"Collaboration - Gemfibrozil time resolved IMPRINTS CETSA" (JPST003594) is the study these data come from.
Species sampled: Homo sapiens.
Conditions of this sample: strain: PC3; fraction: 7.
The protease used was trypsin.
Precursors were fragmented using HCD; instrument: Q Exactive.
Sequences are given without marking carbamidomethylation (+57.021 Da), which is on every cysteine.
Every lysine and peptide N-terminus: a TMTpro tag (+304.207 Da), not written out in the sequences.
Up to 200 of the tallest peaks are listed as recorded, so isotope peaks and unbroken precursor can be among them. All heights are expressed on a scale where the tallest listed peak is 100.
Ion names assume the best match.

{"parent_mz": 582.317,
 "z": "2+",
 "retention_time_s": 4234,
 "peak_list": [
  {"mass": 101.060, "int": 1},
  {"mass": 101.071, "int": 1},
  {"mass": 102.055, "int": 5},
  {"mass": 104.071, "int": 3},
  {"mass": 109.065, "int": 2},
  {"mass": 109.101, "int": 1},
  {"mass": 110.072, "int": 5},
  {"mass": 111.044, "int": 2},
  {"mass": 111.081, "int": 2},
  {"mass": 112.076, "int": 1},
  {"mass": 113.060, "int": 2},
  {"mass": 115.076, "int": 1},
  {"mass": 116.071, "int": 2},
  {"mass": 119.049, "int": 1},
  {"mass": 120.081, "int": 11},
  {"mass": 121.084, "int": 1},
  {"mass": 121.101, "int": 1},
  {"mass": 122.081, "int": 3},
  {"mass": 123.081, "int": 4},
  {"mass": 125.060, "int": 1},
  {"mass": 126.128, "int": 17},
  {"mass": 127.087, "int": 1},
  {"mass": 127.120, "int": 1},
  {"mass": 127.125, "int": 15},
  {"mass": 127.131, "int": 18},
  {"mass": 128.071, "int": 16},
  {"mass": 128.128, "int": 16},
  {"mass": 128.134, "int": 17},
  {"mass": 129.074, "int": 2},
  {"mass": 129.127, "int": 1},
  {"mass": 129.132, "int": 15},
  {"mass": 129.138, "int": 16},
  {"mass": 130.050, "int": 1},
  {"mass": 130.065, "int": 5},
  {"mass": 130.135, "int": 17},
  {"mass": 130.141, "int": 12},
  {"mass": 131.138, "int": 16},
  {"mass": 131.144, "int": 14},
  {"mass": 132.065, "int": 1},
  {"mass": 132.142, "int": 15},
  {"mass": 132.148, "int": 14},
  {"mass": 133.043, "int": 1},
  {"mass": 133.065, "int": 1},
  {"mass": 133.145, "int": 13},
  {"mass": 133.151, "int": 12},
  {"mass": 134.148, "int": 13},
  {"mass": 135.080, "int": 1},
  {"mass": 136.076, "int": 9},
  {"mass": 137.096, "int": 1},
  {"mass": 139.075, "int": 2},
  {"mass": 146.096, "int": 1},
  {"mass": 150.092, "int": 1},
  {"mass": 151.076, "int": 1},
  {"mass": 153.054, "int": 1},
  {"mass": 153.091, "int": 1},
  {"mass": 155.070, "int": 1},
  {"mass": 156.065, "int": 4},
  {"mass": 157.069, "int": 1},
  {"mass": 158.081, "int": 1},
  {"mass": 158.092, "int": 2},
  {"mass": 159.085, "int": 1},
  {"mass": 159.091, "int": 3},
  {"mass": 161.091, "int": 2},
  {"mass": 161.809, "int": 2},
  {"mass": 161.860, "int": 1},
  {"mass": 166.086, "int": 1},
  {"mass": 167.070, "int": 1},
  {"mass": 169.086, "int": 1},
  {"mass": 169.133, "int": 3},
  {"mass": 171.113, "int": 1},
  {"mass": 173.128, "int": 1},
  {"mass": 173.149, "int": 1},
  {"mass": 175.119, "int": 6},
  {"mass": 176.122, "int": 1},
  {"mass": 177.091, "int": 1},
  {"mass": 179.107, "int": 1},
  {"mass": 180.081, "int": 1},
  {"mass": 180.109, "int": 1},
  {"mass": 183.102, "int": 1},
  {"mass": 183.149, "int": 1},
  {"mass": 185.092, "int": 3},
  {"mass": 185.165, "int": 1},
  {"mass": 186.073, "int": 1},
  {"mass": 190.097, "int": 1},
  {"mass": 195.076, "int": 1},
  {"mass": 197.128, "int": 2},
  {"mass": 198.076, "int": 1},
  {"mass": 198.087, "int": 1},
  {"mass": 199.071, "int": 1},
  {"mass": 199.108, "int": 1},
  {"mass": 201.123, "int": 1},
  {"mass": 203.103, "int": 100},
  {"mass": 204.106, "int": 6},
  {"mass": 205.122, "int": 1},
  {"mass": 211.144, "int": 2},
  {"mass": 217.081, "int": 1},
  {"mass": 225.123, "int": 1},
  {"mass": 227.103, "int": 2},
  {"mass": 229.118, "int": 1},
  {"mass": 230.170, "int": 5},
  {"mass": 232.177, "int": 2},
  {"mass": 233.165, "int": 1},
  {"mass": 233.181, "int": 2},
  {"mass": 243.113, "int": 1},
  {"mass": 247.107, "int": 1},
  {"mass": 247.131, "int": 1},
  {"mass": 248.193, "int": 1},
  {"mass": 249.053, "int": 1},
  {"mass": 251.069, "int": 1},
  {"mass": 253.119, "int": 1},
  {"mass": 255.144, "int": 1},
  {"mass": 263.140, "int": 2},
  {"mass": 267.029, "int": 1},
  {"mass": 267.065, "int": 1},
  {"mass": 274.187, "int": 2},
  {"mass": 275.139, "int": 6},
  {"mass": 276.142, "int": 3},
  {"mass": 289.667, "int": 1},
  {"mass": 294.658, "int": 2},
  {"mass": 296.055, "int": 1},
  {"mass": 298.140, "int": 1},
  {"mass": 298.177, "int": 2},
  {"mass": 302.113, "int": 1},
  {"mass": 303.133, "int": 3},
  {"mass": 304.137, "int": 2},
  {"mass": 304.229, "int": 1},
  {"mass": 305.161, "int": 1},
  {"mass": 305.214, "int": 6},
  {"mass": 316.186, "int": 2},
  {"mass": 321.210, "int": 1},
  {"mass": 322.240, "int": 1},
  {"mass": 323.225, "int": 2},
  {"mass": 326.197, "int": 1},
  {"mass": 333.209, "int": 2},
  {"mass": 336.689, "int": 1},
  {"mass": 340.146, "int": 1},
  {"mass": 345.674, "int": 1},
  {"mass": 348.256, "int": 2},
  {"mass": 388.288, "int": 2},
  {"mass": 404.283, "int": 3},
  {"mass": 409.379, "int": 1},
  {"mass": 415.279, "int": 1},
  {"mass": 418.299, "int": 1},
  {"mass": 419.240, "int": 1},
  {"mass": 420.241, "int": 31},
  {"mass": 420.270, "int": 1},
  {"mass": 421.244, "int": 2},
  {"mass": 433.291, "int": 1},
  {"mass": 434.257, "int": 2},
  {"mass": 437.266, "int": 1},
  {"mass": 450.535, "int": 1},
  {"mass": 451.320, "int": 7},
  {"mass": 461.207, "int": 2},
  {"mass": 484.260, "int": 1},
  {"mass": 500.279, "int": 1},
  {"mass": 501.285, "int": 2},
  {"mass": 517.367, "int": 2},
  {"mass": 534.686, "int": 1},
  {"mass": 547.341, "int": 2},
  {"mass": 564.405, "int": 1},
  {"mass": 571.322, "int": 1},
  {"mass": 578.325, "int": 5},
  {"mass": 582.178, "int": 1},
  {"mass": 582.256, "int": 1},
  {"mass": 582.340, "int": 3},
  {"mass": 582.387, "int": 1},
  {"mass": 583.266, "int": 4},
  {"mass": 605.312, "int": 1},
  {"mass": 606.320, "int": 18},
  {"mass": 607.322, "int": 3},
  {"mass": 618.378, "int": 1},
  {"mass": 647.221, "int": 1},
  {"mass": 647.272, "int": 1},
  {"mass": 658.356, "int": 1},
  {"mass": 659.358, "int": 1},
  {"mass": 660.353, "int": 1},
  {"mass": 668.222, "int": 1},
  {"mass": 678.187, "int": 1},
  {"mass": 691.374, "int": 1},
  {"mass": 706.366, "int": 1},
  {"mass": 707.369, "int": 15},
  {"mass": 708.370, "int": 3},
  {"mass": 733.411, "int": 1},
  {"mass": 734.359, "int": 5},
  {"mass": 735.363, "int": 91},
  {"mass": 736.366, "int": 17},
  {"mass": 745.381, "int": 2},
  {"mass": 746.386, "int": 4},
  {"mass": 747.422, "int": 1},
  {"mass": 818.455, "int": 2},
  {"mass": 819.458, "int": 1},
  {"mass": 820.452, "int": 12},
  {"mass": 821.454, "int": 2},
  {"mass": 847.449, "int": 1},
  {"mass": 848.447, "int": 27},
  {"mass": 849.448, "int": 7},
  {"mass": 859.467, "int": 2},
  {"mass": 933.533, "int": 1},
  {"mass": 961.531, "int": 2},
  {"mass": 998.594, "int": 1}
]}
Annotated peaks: imm. E (102.055) | reporter (126.128) | reporter (127.120) | reporter (127.125) | reporter (127.131) | reporter (128.128) | reporter (128.134) | reporter (129.127) | reporter (129.132) | reporter (129.138) | reporter (130.135) | reporter (130.141) | reporter (131.138) | reporter (131.144) | reporter (132.142) | reporter (132.148) | reporter (133.145) | reporter (133.151) | reporter (134.148) | imm. W (159.091) | LP-CO internal (183.149) | y2-H2O (185.092) | y2 (203.103) | y2 isotope (204.106) | LP internal (211.144) | y3-H2O (298.177) | tag ion (305.214) | y3 (316.186) | b1 (420.241) | b1 isotope (421.244) | a2 (578.325) | b2 (606.320) | b2 isotope (607.322) | a3 (707.369) | a3 isotope (708.370) | b3 (735.363) | b3 isotope (736.366) | a4 (820.452) | a4 isotope (821.454) | b4 (848.447) | b4 isotope (849.448) | a5 (933.533) | b5 (961.531)
Proposed sequence: DWELLPS
Estimated confidence: 0.80
Measured neutral mass: 1162.619 Da